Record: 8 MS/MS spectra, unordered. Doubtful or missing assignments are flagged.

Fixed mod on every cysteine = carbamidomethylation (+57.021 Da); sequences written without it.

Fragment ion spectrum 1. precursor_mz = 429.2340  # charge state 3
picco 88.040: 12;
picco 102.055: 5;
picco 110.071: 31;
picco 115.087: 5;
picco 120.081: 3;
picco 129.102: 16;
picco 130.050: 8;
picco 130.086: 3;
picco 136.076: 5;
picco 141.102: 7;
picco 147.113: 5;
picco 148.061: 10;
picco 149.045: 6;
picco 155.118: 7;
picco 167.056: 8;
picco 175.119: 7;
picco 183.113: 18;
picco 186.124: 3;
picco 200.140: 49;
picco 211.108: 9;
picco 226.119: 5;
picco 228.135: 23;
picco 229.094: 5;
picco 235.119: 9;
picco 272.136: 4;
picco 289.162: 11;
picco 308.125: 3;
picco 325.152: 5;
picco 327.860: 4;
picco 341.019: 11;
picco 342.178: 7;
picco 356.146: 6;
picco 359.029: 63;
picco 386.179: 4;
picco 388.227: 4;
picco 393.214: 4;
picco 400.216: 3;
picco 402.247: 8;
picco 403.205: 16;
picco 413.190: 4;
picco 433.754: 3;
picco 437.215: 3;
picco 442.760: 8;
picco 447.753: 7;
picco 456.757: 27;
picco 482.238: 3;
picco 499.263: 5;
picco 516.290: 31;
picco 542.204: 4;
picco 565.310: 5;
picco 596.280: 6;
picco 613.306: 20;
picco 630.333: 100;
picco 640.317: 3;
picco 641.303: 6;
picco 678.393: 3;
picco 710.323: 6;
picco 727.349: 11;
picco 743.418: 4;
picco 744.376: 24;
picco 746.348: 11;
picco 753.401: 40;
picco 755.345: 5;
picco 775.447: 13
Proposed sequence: AIKN(+0.98)N(+0.98)LNINRN [0.80]; AIKN(+0.98)NLNINRN at M+1 [0.05]; AIKNN(+0.98)LNINRN at M+1 [0.05]
Fragment assignments, taking the likeliest candidate: 630.333: y5 | 516.290: y4 | 613.306: y5-NH3 | 403.205: y3 | 289.162: y2 | 342.178: NIN internal | 743.418: y6 | 386.179: y3-NH3

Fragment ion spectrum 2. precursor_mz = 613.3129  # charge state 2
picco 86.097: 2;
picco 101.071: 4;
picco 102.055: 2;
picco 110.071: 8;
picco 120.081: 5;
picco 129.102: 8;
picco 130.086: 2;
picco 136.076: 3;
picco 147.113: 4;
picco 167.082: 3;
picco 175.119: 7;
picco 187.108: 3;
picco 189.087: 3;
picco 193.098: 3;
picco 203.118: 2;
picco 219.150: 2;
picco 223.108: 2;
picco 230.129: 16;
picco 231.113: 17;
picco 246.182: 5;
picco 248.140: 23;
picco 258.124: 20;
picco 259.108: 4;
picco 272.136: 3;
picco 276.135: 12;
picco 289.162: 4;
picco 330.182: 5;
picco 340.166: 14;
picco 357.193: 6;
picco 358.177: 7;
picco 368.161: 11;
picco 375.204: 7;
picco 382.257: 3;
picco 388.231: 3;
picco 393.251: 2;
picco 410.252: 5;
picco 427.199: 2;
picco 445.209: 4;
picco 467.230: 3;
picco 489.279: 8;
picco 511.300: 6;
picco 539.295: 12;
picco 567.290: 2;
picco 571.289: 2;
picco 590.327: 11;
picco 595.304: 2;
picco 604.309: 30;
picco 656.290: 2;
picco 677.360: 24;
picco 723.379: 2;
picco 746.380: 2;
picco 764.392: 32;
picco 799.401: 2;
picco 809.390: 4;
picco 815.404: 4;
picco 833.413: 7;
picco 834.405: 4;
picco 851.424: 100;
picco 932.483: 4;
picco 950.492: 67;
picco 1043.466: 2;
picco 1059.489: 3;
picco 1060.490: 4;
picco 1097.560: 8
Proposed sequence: FLNSKM(+15.99)NLN(+0.98)K [0.80]; FLNSKM(+15.99)N(+0.98)LNK [0.15]
Fragment assignments, taking the likeliest candidate: 851.424: b7 | 764.392: y6 | 604.309: p-H2O²⁺ | 590.327: b5 | 129.102: y1-H2O | 489.279: y4 | 375.204: b3 | 358.177: b3-NH3 | 833.413: b7-H2O | 357.193: b3-H2O | 120.081: imm. F | 330.182: NSK internal | 147.113: y1 | 834.405: b7-NH3 | 445.209: b4-NH3 | 130.086: y1-NH3 | 86.097: imm. L/I

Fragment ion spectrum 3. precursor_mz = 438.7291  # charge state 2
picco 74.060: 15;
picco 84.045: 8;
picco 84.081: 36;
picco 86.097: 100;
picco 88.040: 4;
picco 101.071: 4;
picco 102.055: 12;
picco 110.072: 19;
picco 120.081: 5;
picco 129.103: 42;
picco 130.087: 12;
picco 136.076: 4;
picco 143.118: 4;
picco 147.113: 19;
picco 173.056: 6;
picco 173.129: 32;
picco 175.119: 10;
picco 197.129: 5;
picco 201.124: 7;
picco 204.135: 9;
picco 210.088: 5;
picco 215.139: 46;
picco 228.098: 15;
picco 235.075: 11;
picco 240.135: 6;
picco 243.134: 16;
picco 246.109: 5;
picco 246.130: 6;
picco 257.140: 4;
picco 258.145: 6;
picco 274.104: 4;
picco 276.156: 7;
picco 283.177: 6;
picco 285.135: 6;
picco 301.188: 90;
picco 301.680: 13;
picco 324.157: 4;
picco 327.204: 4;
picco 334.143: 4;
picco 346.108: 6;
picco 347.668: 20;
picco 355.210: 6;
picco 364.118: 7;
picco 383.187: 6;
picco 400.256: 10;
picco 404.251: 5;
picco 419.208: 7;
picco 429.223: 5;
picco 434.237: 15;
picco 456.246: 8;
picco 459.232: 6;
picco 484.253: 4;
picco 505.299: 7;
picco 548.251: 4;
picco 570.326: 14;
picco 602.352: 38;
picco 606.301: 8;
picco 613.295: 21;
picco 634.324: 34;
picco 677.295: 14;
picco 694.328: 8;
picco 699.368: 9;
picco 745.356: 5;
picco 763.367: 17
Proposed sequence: LESM(+15.99)VPGK [0.99]
Modified residues: oxidation on M4
Theoretical neutral mass: 875.4423 Da
Error: +1.6 ppm
Intensity explained: 56%
Fragment assignments: 86.097: imm. L/I | 301.188: y3 | 215.139: a2 | 129.103: y1-H2O | 84.081: imm. K-NH3 | 634.324: y6 | 147.113: y1 | 763.367: y7 | 243.134: b2 | 570.326: y6-CH4SO | 130.087: y1-NH3 | 102.055: imm. E | 400.256: y4 | 204.135: y2 | 699.368: y7-CH4SO | 84.045: imm. E-H2O | 364.118: ESM(+15.99) internal | 346.108: ESM(+15.99)-H2O internal | 283.177: y3-H2O | 745.356: y7-H2O | 334.143: SM(+15.99)V internal

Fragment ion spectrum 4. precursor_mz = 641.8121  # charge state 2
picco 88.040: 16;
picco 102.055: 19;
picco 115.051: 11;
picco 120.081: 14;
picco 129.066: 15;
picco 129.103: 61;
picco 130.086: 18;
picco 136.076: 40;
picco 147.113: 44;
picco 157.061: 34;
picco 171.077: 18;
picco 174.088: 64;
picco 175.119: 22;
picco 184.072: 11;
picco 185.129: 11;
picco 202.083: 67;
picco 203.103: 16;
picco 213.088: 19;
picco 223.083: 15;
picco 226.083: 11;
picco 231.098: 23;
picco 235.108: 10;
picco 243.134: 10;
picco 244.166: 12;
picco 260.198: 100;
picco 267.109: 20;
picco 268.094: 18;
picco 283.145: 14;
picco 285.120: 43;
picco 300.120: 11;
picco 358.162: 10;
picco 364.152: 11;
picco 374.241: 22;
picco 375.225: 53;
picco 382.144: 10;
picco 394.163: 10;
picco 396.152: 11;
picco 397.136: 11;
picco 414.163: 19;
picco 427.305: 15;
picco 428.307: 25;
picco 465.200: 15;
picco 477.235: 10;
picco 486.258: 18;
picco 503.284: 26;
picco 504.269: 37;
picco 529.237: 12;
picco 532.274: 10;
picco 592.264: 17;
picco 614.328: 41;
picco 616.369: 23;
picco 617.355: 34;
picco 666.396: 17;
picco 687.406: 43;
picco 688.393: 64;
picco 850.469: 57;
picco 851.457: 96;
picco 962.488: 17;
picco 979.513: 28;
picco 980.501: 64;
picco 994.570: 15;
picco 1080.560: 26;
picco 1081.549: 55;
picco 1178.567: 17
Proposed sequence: NSTEYAIEN(+0.98)LK [0.99]
Modified residues: deamidation on N9
Theoretical neutral mass: 1281.6089 Da
Error: +0.6 ppm
Intensity explained: 63%
Fragment assignments: 260.198: y2 | 851.457: y7 | 202.083: b2 | 980.501: y8 | 174.088: a2 | 688.393: y6 | 129.103: y1-H2O | 1081.549: y9 | 375.225: y3 | 147.113: y1 | 285.120: b3-H2O | 136.076: imm. Y | 504.269: y4 | 617.355: y5 | 231.098: TE internal | 414.163: b4-H2O | 102.055: imm. E | 213.088: TE-H2O internal | 486.258: y4-H2O | 130.086: y1-NH3 | 962.488: y8-H2O | 203.103: TE-CO internal | 465.200: TEYA internal | 364.152: EYA internal | 184.072: b2-H2O | 185.129: AI internal | 358.162: IEN(+0.98) internal | 532.274: y9-H2O²⁺ | 235.108: YA internal | 394.163: TEY internal | 243.134: IE internal | 477.235: EYAI internal

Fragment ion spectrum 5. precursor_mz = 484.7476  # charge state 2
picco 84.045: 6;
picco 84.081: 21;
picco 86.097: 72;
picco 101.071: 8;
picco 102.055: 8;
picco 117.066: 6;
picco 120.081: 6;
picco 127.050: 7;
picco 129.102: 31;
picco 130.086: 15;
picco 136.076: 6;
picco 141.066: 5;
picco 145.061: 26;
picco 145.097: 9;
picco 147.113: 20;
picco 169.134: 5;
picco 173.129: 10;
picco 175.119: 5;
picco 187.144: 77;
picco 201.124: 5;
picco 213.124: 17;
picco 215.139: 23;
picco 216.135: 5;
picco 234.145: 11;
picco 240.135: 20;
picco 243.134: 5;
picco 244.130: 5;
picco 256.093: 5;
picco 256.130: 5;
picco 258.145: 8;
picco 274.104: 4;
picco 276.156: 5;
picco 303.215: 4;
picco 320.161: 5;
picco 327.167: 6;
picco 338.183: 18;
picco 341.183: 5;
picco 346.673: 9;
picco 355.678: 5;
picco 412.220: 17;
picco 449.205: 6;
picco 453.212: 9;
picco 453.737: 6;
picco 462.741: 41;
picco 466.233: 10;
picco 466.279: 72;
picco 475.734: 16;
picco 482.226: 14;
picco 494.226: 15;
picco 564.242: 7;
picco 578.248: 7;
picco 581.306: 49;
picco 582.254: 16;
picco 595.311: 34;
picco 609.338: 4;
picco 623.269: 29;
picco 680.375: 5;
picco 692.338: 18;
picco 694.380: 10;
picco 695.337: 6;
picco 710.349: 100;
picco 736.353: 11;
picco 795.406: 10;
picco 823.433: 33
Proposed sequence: (+42.01)-TLEDYRK at M+2 [0.90]
Modified residues: acetylation on the N-terminus
Theoretical neutral mass: 965.4818 Da
Intensity explained: 47%
Fragment assignments: 710.349: y5 | 86.097: imm. L/I | 466.279: y3 | 581.306: y4 | 823.433: y6 | 129.102: y1-H2O | 84.081: imm. K-NH3 | 147.113: y1 | 692.338: y5-H2O | 412.220: y6²⁺ | 130.086: y1-NH3 | 346.673: y5-H2O²⁺ | 102.055: imm. E | 564.242: EDYR internal | 84.045: imm. E-H2O | 136.076: imm. Y | 355.678: y5²⁺ | 303.215: y2

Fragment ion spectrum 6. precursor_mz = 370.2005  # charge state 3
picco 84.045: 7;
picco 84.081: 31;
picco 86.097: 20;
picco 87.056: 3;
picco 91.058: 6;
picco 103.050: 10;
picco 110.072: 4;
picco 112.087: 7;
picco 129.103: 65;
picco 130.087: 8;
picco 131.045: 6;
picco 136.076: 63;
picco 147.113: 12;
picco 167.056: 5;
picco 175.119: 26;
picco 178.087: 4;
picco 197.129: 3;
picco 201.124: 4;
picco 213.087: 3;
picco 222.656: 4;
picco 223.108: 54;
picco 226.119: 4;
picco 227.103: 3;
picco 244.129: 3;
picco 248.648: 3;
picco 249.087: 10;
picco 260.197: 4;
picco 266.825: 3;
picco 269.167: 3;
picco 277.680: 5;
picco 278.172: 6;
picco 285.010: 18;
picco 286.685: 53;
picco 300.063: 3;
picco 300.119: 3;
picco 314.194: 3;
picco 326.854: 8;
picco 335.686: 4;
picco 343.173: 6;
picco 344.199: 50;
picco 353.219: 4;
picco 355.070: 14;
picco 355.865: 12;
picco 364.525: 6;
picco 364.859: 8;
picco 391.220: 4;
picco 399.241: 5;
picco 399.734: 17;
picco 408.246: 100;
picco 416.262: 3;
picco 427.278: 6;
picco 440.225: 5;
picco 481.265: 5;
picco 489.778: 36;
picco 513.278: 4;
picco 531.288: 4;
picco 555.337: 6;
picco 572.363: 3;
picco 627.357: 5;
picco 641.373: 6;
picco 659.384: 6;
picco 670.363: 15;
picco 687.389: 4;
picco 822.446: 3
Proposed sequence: (+42.01)-SYKN(+0.98)QIRR at M+1 [0.90]
Modified residues: acetylation on the N-terminus and deamidation on N4
Theoretical neutral mass: 1106.5833 Da
Intensity explained: 59%
Fragment assignments: 408.246: y6²⁺ | 136.076: imm. Y | 286.685: y4²⁺ | 344.199: y5²⁺ | 489.778: y7²⁺ | 84.081: imm. K-NH3 | 175.119: y1 | 86.097: imm. L/I | 399.734: y6-NH3²⁺ | 670.363: y5-NH3 | 326.854: y7³⁺ | 112.087: imm. R-NH3 | 84.045: imm. Q-NH3 | 427.278: y3-NH3 | 555.337: y4-NH3 | 278.172: y4-NH3²⁺ | 481.265: y7-NH3²⁺ | 222.656: y3²⁺ | 513.278: N(+0.98)QIR internal | 687.389: y5 | 335.686: y5-NH3²⁺ | 314.194: y2-NH3 | 572.363: y4 | 244.129: KN(+0.98) internal

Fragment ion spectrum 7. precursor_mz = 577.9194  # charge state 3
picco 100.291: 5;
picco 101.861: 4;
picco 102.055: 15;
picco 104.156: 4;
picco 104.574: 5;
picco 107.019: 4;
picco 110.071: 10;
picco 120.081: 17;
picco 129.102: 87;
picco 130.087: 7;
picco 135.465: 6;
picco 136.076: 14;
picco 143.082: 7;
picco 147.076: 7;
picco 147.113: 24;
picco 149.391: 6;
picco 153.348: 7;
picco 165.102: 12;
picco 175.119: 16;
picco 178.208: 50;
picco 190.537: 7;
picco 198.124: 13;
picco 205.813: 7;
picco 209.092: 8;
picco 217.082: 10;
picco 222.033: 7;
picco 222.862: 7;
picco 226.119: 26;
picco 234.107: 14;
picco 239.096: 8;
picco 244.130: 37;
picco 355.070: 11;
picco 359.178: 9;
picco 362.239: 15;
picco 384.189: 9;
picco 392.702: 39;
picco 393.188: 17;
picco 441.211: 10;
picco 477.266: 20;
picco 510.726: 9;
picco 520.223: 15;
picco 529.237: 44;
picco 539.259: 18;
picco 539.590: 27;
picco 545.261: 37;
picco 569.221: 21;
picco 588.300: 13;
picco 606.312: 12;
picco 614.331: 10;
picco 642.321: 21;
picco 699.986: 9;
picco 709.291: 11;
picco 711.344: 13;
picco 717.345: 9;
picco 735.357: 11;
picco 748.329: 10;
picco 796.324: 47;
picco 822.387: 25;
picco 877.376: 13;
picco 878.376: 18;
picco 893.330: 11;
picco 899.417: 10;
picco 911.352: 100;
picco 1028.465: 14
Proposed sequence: N(+0.98)REQLS(+79.97)TSEEN(+0.98)SKK [0.65]; N(+0.98)REQLST(+79.97)SEEN(+0.98)SKK [0.25]; NREQ(+0.98)LS(+79.97)TSEEN(+0.98)SKK [0.05]
Fragment assignments, taking the likeliest candidate: 129.102: y1-H2O | 529.237: b4 | 545.261: p-H3PO4³⁺ | 822.387: y7 | 147.113: y1 | 642.321: b5 | 477.266: y4 | 102.055: imm. E | 362.239: y3 | 1028.465: b9-H3PO4 | 588.300: y5-H2O | 711.344: b6-H3PO4 | 606.312: y5 | 893.330: b7-NH3 | 735.357: y6 | 899.417: b8-H3PO4 | 614.331: a5 | 717.345: y6-H2O | 359.178: y6-H2O²⁺ | 130.087: y1-NH3

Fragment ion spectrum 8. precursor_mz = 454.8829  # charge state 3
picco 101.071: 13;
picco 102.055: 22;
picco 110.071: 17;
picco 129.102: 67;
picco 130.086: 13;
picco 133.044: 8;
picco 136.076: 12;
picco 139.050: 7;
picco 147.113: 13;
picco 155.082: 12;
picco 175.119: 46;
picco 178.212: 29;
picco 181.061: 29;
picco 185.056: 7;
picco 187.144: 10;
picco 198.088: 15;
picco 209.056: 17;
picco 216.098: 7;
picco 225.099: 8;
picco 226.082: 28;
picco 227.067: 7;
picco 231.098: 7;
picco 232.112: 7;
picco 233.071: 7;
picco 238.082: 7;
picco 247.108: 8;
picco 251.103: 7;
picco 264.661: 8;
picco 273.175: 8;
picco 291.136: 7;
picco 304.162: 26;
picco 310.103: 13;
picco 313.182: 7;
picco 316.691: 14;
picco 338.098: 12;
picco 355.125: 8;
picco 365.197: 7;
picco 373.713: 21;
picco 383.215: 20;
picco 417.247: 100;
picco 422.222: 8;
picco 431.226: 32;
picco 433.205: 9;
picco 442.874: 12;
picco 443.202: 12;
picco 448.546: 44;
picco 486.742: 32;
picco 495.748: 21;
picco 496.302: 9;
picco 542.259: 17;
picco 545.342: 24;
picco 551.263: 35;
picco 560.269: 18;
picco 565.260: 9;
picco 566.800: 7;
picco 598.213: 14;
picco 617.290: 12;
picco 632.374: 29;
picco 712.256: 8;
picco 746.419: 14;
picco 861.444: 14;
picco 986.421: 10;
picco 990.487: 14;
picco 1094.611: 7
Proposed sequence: QNEEN(+0.98)NSKLER at M+1 [0.98]
Modified residues: deamidation on N5
Theoretical neutral mass: 1360.6219 Da
Intensity explained: 58%
Fragment assignments: 417.247: y3 | 175.119: y1 | 448.546: p-H2O³⁺ | 551.263: y9-H2O²⁺ | 431.226: y7²⁺ | 486.742: y8-H2O²⁺ | 632.374: y5 | 226.082: b2-NH3 | 304.162: y2 | 545.342: y4 | 102.055: imm. E | 495.748: y8²⁺ | 373.713: y6²⁺ | 560.269: y9²⁺ | 861.444: y7 | 316.691: y5²⁺ | 598.213: b5-H2O | 990.487: y8 | 746.419: y6 | 101.071: a1 | 617.290: y10²⁺ | 273.175: y4²⁺ | 355.125: b3-NH3 | 712.256: b6-H2O | 422.222: y7-H2O²⁺ | 225.099: b2-H2O | 264.661: y4-NH3²⁺ | 365.197: y6-NH3²⁺

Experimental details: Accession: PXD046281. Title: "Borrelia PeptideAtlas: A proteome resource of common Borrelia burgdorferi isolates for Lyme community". Organism(s): Borreliella burgdorferi. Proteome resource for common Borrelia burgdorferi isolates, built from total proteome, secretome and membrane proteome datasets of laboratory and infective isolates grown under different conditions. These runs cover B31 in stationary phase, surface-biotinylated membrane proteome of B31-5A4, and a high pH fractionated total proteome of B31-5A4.